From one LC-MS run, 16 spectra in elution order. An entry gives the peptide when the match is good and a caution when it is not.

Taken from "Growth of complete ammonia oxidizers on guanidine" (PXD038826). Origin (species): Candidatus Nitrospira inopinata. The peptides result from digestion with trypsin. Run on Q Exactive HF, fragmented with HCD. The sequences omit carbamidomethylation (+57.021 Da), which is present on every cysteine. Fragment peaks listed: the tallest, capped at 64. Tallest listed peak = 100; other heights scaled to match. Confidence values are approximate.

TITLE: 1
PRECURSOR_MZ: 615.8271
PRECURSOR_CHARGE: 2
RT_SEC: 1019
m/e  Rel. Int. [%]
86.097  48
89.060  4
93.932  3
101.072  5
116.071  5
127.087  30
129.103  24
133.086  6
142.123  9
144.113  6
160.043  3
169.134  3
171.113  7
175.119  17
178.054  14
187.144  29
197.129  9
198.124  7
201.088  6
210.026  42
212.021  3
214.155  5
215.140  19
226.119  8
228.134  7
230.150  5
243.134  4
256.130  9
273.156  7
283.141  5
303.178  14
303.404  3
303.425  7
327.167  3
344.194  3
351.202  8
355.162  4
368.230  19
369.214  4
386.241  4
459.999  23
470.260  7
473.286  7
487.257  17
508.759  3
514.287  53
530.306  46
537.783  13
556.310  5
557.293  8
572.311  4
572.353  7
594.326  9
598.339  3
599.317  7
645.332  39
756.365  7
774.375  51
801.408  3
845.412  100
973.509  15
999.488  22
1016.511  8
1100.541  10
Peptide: ITK[+43.0058]AEDGGIGAR
Confidence: 0.90
Could also be: n/a
Peak assignments:
mz,ion
86.097,imm(L/I)
171.113,int. GI
175.119,y(1)
187.144,a(2)
197.129,b(2)-18
201.088,int. AE
215.140,b(2)
228.134,int. GGI
273.156,int. TK[+43.0058]
303.178,y(3)
344.194,int. TK[+43.0058]A
368.230,b(3)-18
369.214,b(3)-17
386.241,b(3)
473.286,y(5)
508.759,y(10)^2
530.306,y(6)
645.332,y(7)
756.365,y(8)-18
774.375,y(8)
845.412,y(9)
999.488,y(10)-17
1016.511,y(10)
1100.541,y(11)-17

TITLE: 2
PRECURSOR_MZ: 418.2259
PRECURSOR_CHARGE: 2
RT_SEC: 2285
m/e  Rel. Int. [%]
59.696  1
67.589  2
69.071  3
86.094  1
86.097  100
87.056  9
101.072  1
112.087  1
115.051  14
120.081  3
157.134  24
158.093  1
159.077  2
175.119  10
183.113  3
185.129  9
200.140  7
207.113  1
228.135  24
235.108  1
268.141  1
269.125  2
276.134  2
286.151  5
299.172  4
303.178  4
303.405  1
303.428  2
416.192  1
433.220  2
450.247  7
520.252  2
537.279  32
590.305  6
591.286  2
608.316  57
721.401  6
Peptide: [+43.0058]-AIASFQR
Confidence: 0.85
Could also be: n/a
Peak assignments:
mz,ion
86.097,imm(L/I)
87.056,a(1)
101.072,imm(Q)
112.087,imm(R-17)
115.051,b(1)
120.081,imm(F)
157.134,int. IA-28
158.093,y(1)-17
159.077,int. AS
175.119,y(1)
185.129,int. IA
200.140,a(2)
207.113,int. SF-28
228.135,b(2)
235.108,int. SF
276.134,int. FQ
286.151,y(2)-17
299.172,b(3)
303.178,y(2)
433.220,y(3)-17
450.247,y(3)
520.252,y(4)-17
537.279,y(4)
590.305,y(5)-18
591.286,y(5)-17
608.316,y(5)
721.401,y(6)

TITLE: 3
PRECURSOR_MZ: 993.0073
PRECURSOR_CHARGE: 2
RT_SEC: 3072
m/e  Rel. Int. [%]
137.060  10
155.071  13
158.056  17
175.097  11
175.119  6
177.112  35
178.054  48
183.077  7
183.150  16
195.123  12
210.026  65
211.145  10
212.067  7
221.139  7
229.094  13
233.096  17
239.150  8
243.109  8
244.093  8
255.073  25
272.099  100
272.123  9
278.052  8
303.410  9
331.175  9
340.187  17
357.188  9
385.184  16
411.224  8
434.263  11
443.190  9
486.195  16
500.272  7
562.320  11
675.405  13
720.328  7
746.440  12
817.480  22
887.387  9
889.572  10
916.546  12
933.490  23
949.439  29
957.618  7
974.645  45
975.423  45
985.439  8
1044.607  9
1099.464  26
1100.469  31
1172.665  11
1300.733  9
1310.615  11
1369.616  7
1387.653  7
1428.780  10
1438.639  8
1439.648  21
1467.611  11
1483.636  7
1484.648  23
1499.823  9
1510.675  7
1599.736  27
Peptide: [+43.0058]-AQNEAQQQQVAALQSSLK
Confidence: 0.80
Could also be: n/a
Peak assignments:
mz,ion
243.109,b(2)
434.263,y(4)
486.195,b(4)
562.320,y(5)
675.405,y(6)
746.440,y(7)
817.480,y(8)
916.546,y(9)
1044.607,y(10)
1172.665,y(11)
1300.733,y(12)
1310.615,b(12)
1428.780,y(13)
1499.823,y(14)

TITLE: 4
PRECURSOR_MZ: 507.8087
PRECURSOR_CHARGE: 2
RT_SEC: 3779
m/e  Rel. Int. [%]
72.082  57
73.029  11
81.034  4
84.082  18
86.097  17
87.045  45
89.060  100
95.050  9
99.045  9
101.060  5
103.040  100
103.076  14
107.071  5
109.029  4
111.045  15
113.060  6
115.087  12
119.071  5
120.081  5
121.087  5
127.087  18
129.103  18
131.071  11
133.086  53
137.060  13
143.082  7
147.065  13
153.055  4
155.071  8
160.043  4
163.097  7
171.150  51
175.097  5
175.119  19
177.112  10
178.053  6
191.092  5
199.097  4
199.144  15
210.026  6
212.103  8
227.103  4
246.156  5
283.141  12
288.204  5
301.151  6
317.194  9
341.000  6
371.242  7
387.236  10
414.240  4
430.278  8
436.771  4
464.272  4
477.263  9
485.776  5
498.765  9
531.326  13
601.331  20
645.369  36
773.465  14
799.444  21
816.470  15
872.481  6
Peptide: VVK[+43.0058]NTLAAR
Confidence: 0.80
Could also be: [+43.0058]-VVKNTLAAR - 0.05
Localization is not certain.
Peak assignments for the leading candidate:
mz,ion
72.082,imm(V)
86.097,imm(L/I)
171.150,a(2)
175.119,y(1)
199.144,b(2)
246.156,y(2)
317.194,y(3)
430.278,y(4)
531.326,y(5)
645.369,y(6)
799.444,y(7)-17
816.470,y(7)

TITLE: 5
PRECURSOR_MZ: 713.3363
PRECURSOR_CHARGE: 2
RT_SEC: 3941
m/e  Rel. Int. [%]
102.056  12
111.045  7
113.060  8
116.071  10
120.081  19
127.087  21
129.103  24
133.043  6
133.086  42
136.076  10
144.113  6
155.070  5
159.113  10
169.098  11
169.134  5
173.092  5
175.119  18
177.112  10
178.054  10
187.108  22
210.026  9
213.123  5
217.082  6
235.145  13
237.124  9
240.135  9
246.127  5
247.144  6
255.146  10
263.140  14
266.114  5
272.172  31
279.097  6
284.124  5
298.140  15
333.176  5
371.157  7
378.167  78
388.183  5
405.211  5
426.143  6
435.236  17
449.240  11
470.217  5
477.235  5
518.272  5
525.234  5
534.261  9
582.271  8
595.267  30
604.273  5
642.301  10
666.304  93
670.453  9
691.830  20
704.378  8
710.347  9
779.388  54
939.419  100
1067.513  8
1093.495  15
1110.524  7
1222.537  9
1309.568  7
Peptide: VSEK[+43.0058]CIACYPR
Confidence: 0.85
Could also be: n/a
Peak assignments:
mz,ion
102.056,imm(E)
133.043,imm(C(cam))
136.076,imm(Y)
159.113,a(2)
169.098,b(2)-18
175.119,y(1)
187.108,b(2)
217.082,int. SE
255.146,y(2)-17
272.172,y(2)
298.140,b(3)-18
388.183,int. SEK[+43.0058]
435.236,y(3)
470.217,y(7)^2
595.267,y(4)
666.304,y(5)
779.388,y(6)
939.419,y(7)
1093.495,y(8)-17
1110.524,y(8)
1222.537,y(9)-17
1309.568,y(10)-17

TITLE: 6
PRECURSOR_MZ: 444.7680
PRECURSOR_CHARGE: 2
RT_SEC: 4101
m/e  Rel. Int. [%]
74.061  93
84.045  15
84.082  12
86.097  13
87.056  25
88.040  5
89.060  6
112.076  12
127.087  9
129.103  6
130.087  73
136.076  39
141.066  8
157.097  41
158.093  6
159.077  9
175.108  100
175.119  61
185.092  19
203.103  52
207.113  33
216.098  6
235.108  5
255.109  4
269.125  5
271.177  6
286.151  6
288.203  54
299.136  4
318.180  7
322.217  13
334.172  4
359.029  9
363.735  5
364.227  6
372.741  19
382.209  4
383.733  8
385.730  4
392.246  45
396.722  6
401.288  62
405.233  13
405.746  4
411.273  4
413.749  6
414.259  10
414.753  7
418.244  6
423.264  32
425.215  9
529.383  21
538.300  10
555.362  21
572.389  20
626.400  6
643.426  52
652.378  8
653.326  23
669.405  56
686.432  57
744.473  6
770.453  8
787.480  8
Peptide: TTNK[+43.0058]ILR
Confidence: 0.85
Could also be: n/a
Peak assignments:
mz,ion
74.061,a(1)
86.097,imm(L/I)
87.056,imm(N)
158.093,y(1)-17
175.108,a(2)
175.119,y(1)
185.092,b(2)-18
203.103,b(2)
216.098,int. TN
271.177,y(2)-17
286.151,int. NK[+43.0058]
288.203,y(2)
299.136,b(3)-18
385.730,y(6)-17^2
401.288,y(3)
555.362,y(4)-17
572.389,y(4)
669.405,y(5)-17
686.432,y(5)
770.453,y(6)-17
787.480,y(6)

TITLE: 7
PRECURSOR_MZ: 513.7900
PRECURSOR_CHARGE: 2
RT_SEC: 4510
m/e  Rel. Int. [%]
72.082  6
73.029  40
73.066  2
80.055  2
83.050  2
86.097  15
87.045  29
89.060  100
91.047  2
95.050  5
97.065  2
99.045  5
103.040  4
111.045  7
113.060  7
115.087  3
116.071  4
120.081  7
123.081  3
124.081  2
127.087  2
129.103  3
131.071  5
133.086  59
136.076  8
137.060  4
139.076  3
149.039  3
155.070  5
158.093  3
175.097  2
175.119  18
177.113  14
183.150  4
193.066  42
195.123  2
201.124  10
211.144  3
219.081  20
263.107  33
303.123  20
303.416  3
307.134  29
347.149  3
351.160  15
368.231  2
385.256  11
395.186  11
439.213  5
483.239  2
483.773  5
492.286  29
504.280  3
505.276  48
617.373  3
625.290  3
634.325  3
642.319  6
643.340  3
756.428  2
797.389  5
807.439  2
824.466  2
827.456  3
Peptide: [+43.0058]-RALEEPIR
Confidence: 0.65
Could also be: n/a
Peak assignments:
mz,ion
86.097,imm(L/I)
158.093,y(1)-17
175.119,y(1)
368.231,y(3)-17
385.256,y(3)
505.276,parent-17^2
625.290,b(5)-17
642.319,b(5)
643.340,y(5)
756.428,y(6)
827.456,y(7)

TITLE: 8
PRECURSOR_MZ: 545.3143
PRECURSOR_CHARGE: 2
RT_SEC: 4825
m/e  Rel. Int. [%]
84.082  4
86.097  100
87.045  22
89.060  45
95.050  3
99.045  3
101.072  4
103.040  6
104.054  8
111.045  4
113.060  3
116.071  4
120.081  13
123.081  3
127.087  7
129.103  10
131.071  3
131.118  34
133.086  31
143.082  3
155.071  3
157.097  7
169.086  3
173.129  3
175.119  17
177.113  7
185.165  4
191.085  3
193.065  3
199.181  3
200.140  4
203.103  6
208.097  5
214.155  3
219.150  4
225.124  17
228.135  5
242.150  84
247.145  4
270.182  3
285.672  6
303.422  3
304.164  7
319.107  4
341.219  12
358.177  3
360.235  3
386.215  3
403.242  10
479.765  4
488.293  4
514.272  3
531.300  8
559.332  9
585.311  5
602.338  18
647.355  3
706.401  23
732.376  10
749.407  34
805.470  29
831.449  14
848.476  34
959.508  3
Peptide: LQVFAQGK[+43.0058]R
Confidence: 0.90
Could also be: n/a
Peak assignments:
mz,ion
86.097,imm(L/I)
101.072,imm(Q)
120.081,imm(F)
175.119,y(1)
200.140,int. QV-28
214.155,a(2)
219.150,int. VF-28
225.124,b(2)-17
228.135,int. QV
242.150,b(2)
247.145,int. VF
341.219,b(3)
386.215,y(3)-17
403.242,y(3)
488.293,b(4)
514.272,y(4)-17
531.300,y(4)
585.311,y(5)-17
602.338,y(5)
732.376,y(6)-17
749.407,y(6)
831.449,y(7)-17
848.476,y(7)
959.508,y(8)-17

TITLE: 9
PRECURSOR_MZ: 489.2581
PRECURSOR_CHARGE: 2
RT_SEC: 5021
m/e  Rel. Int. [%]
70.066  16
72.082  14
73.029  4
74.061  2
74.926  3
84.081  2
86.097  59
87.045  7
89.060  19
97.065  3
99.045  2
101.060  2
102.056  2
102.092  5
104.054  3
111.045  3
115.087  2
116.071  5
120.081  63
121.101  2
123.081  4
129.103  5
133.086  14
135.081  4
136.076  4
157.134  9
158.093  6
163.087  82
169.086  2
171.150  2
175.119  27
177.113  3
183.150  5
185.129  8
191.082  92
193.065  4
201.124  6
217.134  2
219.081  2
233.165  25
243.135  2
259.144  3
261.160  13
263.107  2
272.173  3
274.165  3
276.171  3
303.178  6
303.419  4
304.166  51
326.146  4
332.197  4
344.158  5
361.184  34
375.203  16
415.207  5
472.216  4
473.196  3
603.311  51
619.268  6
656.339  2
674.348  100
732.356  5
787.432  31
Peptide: [+43.0058]-FLALEGER
Confidence: 0.90
Could also be: n/a
Peak assignments:
mz,ion
86.097,imm(L/I)
102.056,imm(E)
120.081,imm(F)
157.134,int. LA-28
158.093,y(1)-17
163.087,a(1)
175.119,y(1)
185.129,int. LA
191.082,b(1)
243.135,int. LE
276.171,a(2)
304.166,b(2)
344.158,y(3)-17
361.184,y(3)
375.203,b(3)
472.216,y(4)-18
473.196,y(4)-17
603.311,y(5)
656.339,b(6)-18
674.348,b(6)
787.432,y(7)

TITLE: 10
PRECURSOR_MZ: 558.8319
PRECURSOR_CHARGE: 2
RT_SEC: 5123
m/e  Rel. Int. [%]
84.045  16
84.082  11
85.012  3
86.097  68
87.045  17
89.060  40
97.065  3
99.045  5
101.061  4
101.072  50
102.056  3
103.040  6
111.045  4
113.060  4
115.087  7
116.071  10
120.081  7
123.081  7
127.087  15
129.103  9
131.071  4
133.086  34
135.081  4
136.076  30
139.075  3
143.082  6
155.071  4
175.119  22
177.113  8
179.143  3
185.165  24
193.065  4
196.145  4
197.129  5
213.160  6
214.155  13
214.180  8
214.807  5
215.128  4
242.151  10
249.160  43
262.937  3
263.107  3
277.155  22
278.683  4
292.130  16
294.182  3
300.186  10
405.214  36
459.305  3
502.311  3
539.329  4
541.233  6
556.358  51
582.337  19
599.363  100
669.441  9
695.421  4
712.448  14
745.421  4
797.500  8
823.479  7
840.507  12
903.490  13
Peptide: LYQIPGVK[+43.0058]R
Confidence: 0.90
Could also be: n/a
Peak assignments:
mz,ion
84.045,imm(Q-17)
86.097,imm(L/I)
101.072,imm(Q)
136.076,imm(Y)
175.119,y(1)
214.155,int. QI-28
242.151,int. QI
249.160,a(2)
277.155,b(2)
292.130,int. YQ
300.186,y(5)^2
405.214,b(3)
502.311,y(4)
582.337,y(5)-17
599.363,y(5)
695.421,y(6)-17
712.448,y(6)
823.479,y(7)-17
840.507,y(7)

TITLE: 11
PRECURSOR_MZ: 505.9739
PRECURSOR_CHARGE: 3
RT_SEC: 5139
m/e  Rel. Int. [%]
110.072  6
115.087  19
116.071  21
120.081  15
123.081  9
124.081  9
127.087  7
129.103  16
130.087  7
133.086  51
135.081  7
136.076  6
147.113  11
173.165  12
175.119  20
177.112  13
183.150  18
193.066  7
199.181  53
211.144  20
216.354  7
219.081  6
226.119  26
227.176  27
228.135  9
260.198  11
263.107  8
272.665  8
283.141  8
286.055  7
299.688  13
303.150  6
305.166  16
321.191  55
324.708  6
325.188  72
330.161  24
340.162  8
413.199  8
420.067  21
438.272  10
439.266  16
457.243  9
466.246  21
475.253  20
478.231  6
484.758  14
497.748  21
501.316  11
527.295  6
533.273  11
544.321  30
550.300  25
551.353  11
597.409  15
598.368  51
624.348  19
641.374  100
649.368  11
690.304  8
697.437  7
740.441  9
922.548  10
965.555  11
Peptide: ILPLNPQVPPTK[+43.0058]R
Confidence: 0.90
Could also be: n/a
Peak assignments:
mz,ion
175.119,y(1)
199.181,a(2)
227.176,b(2)
272.665,y(4)^2
321.191,y(5)^2
325.188,int. PLN
340.162,int. NPQ
438.272,int. LPLN
527.295,y(4)-17
544.321,y(4)
550.300,int. PLNPQ
551.353,b(5)
624.348,y(5)-17
641.374,y(5)
649.368,int. PLNPQV
740.441,y(6)
965.555,y(8)

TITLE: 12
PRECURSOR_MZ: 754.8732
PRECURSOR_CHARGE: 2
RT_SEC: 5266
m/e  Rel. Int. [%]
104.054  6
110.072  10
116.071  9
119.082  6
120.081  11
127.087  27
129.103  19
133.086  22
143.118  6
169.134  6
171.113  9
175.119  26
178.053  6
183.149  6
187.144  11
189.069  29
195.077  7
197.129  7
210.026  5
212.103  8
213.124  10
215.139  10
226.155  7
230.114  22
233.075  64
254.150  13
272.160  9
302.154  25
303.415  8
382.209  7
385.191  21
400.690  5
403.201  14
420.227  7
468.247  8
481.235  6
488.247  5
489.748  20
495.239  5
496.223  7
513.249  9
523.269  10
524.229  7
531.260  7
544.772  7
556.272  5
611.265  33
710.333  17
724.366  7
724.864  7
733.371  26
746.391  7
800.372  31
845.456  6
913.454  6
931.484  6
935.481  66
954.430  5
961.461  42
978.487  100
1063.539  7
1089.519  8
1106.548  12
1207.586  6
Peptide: MGLTQPK[+43.0058]VSSMMR
Confidence: 0.90
Could also be: n/a
Peak assignments:
mz,ion
104.054,imm(M)
143.118,int. GL-28
171.113,int. GL
175.119,y(1)
187.144,int. LT-28
189.069,b(2)
197.129,int. LT-18
212.103,int. TQ-18
215.139,int. LT
230.114,int. TQ
254.150,int. GLT-18
272.160,int. GLT
302.154,b(3)
385.191,b(4)-18
403.201,b(4)
481.235,y(8)-17^2
489.748,y(8)^2
513.249,b(5)-18
524.229,y(4)
531.260,b(5)
544.772,y(9)-18^2
611.265,y(5)
710.333,y(6)
961.461,y(8)-17
978.487,y(8)
1089.519,y(9)-17
1106.548,y(9)
1207.586,y(10)

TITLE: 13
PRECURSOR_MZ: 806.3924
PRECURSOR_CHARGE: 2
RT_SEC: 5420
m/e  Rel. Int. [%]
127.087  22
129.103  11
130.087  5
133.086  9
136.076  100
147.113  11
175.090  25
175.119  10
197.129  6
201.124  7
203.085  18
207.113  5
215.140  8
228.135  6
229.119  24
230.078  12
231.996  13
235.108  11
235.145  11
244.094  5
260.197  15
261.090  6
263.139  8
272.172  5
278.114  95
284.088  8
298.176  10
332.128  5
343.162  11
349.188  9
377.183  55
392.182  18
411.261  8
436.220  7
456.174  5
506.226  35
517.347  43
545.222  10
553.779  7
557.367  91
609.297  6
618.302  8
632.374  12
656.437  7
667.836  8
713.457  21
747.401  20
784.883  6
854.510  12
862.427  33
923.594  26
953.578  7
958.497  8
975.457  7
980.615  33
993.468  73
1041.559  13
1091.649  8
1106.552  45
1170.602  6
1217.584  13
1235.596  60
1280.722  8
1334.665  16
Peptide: [+43.0058]-AYVEIMDDDTRLK
Confidence: 0.85
Could also be: n/a
Peak assignments:
mz,ion
129.103,y(1)-18
130.087,y(1)-17
136.076,imm(Y)
147.113,y(1)
201.124,int. VE-28
229.119,int. VE
235.145,int. YV-28
260.197,y(2)
263.139,int. YV
278.114,b(2)
349.188,a(3)
377.183,b(3)
392.182,int. YVE
506.226,b(4)
517.347,y(4)
553.779,y(9)^2
609.297,y(10)-18^2
618.302,y(10)^2
632.374,y(5)
667.836,y(11)^2
747.401,y(6)
862.427,y(7)
975.457,y(8)-18
993.468,y(8)
1106.552,y(9)
1217.584,y(10)-18
1235.596,y(10)
1334.665,y(11)

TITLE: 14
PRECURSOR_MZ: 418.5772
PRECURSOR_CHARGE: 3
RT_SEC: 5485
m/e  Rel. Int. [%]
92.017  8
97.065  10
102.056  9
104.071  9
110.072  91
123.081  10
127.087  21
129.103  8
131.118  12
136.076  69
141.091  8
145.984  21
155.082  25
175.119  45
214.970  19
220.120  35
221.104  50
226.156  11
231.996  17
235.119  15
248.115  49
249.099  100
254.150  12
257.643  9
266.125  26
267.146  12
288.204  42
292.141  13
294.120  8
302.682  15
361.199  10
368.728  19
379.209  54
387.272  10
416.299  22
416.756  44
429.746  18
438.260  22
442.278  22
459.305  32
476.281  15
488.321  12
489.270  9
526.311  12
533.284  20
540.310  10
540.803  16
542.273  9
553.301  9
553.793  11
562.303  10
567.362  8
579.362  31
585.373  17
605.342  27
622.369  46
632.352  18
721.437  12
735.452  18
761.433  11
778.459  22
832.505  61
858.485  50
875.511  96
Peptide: IQHPGVYK[+43.0058]LR
Confidence: 0.90
Could also be: n/a
Peak assignments:
mz,ion
110.072,imm(H)
127.087,int. PG-28
136.076,imm(Y)
155.082,int. PG
175.119,y(1)
235.119,int. HP
254.150,int. PGV
266.125,int. QH
267.146,b(5)^2
288.204,y(2)
292.141,int. HPG
361.199,b(3)-18
379.209,b(3)
429.746,y(7)-17^2
438.260,y(7)^2
442.278,y(3)-17
459.305,y(3)
533.284,b(5)
540.310,b(9)^2
562.303,y(9)-17^2
605.342,y(4)-17
622.369,y(4)
632.352,b(6)
721.437,y(5)
761.433,y(6)-17
778.459,y(6)
858.485,y(7)-17
875.511,y(7)

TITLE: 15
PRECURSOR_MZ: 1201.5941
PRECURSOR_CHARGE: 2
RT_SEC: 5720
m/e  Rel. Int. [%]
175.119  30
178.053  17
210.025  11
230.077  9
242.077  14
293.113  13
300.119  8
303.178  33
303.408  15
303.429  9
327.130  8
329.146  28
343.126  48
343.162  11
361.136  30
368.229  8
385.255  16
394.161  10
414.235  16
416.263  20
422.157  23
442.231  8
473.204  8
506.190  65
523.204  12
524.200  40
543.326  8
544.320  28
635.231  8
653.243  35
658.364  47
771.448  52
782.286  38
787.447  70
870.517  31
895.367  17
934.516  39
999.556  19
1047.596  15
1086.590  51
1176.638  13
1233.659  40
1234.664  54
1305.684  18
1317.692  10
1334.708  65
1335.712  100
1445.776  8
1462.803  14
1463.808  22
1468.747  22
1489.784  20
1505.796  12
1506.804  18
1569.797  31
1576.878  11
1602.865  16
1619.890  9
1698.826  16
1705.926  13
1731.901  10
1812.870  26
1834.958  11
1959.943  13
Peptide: VDNLFNETYEEIFPFGTPIR at M+1
Confidence: 0.99
Could also be: n/a
Peak assignments:
mz,ion
175.119,y(1)
329.146,b(3)
343.162,int. DNL
368.229,y(3)-17
385.255,y(3)
394.161,int. ETY
414.235,a(4)
422.157,int. YEE
442.231,b(4)
523.204,int. ETYE
543.326,y(5)
787.447,y(7)
934.516,y(8)
1047.596,y(9)
1176.638,y(10)
1305.684,y(11)
1468.747,y(12)
1569.797,y(13)
1698.826,y(14)
1812.870,y(15)
1959.943,y(16)

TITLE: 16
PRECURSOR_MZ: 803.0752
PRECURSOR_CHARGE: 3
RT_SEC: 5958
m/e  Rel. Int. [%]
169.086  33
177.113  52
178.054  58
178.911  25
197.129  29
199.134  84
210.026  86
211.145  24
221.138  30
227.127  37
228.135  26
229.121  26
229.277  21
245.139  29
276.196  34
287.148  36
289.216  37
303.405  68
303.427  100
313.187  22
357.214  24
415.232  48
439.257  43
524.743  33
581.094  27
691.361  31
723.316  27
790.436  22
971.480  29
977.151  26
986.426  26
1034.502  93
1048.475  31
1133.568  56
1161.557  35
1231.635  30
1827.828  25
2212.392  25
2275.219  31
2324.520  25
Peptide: VYGGQSMPVELIVDEVESGLTGK
Confidence: 0.90
Could also be: n/a
Peak assignments:
mz,ion
691.361,y(7)
723.316,b(7)
790.436,y(8)
1034.502,y(10)
1048.475,b(10)
1133.568,y(11)
1161.557,b(11)